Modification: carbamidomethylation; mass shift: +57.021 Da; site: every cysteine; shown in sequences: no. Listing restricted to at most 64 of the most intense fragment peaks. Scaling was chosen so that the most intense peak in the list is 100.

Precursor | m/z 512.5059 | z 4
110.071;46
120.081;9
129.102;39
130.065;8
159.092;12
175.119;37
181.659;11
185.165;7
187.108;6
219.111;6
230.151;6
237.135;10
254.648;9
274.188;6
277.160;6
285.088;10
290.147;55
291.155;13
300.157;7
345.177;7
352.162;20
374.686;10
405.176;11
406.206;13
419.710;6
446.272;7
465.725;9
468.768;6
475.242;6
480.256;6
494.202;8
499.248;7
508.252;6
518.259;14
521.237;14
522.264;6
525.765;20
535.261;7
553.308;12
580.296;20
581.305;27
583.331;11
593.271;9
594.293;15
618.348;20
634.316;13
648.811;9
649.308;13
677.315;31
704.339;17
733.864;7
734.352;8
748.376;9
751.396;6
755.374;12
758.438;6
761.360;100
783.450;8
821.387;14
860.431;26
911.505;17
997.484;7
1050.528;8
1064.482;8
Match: TKDVHIGPSDHVGWLDDR 99%
Modified residues: none
Elemental formula: C89H135N27O29
Calculated monoisotopic mass: 2045.9919 Da
Precursor error: +1.3 ppm
Explained intensity: 61%
Bonds covered: 14 of 17
Source protein: Inositol-3-phosphate synthase (ino1, P9WKI1)
Protein positions: 266-283
Species: Mycobacterium tuberculosis
Residues whose order the peaks leave open: T1-K2, P8-D10
Ion assignments:
- y6+, 761.36
- y2+, 290.15
- imm. H, 110.07
- y1+, 175.12
- y12++, 677.32
- b5+, 581.31
- y7+, 860.43
- internal DVH, 352.16
- b10++, 525.77
- y5+, 704.34
- b11++, 594.29
- y4+, 518.26
- b5++, 291.16
- y11++ isotope, 649.31
- a5+, 553.31
- imm. W, 159.09
- y3+, 405.18
- internal VH, 237.14
- internal PSDHVG, 593.27
- y11++, 648.81
- b10+, 1050.53
- b3+, 345.18
- y8++, 499.25
- y8+, 997.48
- y13++, 733.86
- y14+++, 535.26
- parent-NH3++++, 508.25
- internal KDVH, 480.26
- b2+, 230.15

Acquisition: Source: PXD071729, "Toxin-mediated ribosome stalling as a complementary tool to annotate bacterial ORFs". Sample organism: Mycobacterium tuberculosis H37Rv. The protease used was trypsin. Source instrument: Orbitrap Eclipse.